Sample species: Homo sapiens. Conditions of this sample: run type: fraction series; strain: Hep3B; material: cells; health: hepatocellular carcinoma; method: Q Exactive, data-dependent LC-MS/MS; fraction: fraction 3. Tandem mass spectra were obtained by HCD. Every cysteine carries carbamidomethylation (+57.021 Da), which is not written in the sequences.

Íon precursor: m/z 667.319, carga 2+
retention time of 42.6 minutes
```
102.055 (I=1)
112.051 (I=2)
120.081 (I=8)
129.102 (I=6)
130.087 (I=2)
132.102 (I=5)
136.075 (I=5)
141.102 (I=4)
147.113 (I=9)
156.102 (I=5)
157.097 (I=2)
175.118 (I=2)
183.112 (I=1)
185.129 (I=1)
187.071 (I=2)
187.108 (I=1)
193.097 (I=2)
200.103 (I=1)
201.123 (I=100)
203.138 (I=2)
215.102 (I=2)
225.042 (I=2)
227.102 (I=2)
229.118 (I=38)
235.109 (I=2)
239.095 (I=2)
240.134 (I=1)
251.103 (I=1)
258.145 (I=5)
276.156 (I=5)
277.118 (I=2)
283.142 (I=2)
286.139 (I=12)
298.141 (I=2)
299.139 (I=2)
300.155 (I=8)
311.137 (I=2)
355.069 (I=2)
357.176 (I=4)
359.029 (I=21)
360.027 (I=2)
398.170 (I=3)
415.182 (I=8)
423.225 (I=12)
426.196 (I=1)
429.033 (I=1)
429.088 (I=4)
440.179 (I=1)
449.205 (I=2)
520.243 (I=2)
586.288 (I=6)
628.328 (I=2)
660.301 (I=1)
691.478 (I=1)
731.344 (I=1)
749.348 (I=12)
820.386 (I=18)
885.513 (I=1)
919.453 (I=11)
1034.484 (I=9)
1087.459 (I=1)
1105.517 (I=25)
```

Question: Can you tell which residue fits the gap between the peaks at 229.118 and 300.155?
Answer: The peaks are 71.037 apart, matching alanine (A) with residue mass 71.037.

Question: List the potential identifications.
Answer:
  DIADVAYYFEK: firm

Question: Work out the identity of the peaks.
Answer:
imm E 102.06
imm F 120.08
y1-H2O 129.10
y1-NH3 130.09
imm Y 136.08
y1 147.11
IA internal 185.13
AD internal 187.07
DV-CO internal 187.11
a2 201.12
DV internal 215.10
b2 229.12
AY internal 235.11
y2-H2O 258.15
y2 276.16
FE internal 277.12
YF-CO internal 283.14
ADV internal 286.14
b3 300.16
YF internal 311.14
ADVA internal 357.18
AYY internal 398.17
b4 415.18
y3 423.23
YFE internal 440.18
DVAY internal 449.21
y4 586.29
y5-H2O 731.34
y5 749.35
y6 820.39
y7 919.45
y8 1034.48
y9 1105.52

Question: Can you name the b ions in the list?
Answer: b2, b3 and b4.

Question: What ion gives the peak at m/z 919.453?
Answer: The signal at m/z 919.453 corresponds to y7, namely the last 7 residues (VAYYFEK), charge 1+.

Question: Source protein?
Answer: Epithelial cell adhesion molecule (EPCAM, P16422), residues 208 to 218.

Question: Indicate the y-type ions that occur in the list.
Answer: y1, y2, y3, y4, y5, y6, y7, y8 and y9.